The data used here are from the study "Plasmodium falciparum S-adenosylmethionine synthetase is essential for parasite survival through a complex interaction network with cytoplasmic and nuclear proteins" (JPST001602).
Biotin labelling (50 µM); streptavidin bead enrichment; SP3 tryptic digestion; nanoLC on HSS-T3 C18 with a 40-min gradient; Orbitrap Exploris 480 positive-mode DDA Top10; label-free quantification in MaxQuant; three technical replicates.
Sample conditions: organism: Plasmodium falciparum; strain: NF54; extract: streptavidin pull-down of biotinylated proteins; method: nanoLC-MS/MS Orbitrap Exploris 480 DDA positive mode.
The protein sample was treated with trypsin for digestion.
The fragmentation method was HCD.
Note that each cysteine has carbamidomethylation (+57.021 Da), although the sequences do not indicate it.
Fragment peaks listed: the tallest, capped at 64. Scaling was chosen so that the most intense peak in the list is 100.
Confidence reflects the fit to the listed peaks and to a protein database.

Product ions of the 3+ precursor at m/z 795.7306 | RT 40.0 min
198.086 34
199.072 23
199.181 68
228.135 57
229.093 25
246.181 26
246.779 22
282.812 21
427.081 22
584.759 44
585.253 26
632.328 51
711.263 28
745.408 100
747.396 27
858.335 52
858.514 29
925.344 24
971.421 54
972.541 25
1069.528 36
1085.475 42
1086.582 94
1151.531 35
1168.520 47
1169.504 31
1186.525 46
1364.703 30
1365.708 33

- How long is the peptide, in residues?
  20 residues in total.

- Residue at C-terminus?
  K = lysine.

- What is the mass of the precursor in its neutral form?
  A neutral mass of 2384.170 Da follows from (m/z − 1.00728) × 3.

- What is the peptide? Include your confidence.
  1. SNENHEFLNTINNLIQEEVK (confidence 0.99)

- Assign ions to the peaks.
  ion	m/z
internal-LN	228.135
internal-NN	229.093
y_2+	246.181
b_10-H2O++	584.759
b_10-NH3++	585.253
y_5+	632.328
b_6+	711.263
y_6+	745.408
b_7+	858.335
b_8+	971.421
y_8+	972.541
b_9+	1085.475
y_9+	1086.582
b_10-H2O+	1168.520
b_10-NH3+	1169.504
b_10+	1186.525

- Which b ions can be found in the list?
  b6, b7, b8, b9 and b10.

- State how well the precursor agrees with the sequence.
  The calculated m/z equals 795.7275; accordingly, the error equals +3.8 ppm.